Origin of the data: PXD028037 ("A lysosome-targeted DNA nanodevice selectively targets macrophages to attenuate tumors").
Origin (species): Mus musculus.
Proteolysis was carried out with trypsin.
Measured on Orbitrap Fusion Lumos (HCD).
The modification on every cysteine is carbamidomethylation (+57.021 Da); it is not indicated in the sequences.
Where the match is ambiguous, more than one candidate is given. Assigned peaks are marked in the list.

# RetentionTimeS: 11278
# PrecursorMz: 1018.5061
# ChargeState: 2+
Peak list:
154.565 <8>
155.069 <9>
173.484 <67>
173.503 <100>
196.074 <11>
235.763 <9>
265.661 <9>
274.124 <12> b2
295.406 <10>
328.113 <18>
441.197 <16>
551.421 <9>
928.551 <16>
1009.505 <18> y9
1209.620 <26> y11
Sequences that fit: {"LCPDDLITVMDAITFSPK": "60%", "anything else": "40%"}
Precursor neutral mass: 2034.998 Da